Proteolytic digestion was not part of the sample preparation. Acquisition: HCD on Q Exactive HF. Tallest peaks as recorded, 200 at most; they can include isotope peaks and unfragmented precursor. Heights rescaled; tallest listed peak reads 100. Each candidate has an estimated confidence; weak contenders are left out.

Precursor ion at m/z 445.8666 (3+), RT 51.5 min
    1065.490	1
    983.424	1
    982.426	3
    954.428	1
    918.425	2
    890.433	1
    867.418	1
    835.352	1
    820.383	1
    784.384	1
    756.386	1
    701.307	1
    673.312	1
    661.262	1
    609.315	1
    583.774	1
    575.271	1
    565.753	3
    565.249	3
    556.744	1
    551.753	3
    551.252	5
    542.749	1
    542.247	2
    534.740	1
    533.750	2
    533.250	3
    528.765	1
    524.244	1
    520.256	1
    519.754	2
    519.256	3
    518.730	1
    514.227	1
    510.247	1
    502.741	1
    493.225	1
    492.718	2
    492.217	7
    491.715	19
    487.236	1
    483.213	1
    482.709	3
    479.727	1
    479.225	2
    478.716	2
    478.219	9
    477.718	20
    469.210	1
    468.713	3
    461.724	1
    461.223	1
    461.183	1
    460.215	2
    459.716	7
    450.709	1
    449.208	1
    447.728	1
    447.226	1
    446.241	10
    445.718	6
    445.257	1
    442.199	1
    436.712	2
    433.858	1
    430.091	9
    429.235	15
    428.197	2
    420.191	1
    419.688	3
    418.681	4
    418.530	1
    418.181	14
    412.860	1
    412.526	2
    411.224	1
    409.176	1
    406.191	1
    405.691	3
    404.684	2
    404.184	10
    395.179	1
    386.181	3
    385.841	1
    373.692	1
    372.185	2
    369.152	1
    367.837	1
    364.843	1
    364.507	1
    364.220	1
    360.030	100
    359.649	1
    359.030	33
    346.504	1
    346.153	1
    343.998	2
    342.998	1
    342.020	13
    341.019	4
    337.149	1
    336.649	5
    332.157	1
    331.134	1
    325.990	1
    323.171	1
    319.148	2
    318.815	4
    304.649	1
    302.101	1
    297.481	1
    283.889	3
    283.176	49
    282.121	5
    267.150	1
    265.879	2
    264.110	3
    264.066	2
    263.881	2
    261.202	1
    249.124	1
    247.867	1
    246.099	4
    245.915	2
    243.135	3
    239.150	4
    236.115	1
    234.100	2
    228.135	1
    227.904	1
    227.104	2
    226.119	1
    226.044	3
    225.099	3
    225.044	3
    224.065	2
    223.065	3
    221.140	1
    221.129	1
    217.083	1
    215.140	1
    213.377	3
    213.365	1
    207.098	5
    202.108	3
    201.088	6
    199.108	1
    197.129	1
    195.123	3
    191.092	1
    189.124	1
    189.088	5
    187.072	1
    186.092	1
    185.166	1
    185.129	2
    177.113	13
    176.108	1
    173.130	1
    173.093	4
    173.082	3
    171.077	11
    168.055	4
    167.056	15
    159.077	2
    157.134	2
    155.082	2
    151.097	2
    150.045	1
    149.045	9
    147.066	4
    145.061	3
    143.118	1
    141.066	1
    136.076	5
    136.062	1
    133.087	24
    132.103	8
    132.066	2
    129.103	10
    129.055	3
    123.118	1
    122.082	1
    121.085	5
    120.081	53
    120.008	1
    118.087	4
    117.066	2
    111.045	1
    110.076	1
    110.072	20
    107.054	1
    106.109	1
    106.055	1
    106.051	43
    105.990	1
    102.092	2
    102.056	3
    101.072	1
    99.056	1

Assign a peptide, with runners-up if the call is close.
1. GSHSM[Oxidation]RYFFTS (firm)

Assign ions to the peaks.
{"120.081": "Imm-F", "106.051": "y1", "110.072": "Imm-H", "491.715": "b8++", "418.181": "b7++", "492.217": "b8++ 13C", "207.098": "y2", "136.076": "Imm-Y", "189.088": "y2-H2O", "121.085": "Imm-F 13C", "282.121": "b3", "336.649": "b6++", "418.681": "b7++ 13C", "145.061": "b2", "264.110": "b3-H2O", "565.753": "b9++ 13C", "565.249": "b9++", "482.709": "b8-H2O++", "982.426": "b8", "492.718": "b8++ 13C2", "918.425": "b8-CH4SO", "117.066": "a2", "983.424": "b8 13C", "483.213": "b8-H2O++ 13C", "493.225": "b8++ 13C3", "369.152": "b4", "835.352": "b7", "337.149": "b6++ 13C", "107.054": "y1 13C", "1065.490": "b9-CH4SO", "409.176": "b7-H2O++", "518.730": "y8-H2O++", "954.428": "a8"}

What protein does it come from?
HLA class I histocompatibility antigen, A alpha chain (HLA-A, P04439), residues 25 to 35.

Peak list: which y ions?
y1 and y2.